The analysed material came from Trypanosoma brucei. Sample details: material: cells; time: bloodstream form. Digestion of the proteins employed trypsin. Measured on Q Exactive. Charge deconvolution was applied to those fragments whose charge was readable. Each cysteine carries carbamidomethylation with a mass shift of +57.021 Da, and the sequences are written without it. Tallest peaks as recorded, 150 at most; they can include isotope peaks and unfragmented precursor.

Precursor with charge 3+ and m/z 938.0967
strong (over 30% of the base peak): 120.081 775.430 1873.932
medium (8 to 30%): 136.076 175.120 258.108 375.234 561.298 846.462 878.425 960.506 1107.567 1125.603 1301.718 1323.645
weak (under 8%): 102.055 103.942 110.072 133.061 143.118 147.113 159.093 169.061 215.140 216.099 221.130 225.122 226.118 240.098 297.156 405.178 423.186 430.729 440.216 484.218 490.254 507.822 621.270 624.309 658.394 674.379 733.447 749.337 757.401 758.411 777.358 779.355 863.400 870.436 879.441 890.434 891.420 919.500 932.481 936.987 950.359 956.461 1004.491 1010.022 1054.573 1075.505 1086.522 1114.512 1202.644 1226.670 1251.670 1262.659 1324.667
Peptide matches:
1) SSTFPMDQTMYTVSEFNATLADTVR: 90%
Precursor mass error: -1.7 ppm
Explained intensity: 44%
Protein match: Uncharacterized protein (Tb08.4A8.650, Q57UV8)
Residues: 56-80
Residues the ladder does not order: S1-F4, P5-V13, S14-E15, T23-V24
Ion assignments:
* 175.120 = y1
* 375.234 = y3
* 490.254 = y4
* 561.298 = y5
* 674.379 = y6
* 775.430 = y7
* 846.462 = y8
* 960.506 = y9
* 1107.567 = y10
* 1323.645 = y12
* 423.186 = b4
* 757.401 = y7-18
* 758.411 = y7-17
* 258.108 = b3-18
* 405.178 = b4-18
* 215.140 = int TL
* 102.055 = E immonium
* 120.081 = F immonium
* 136.076 = Y immonium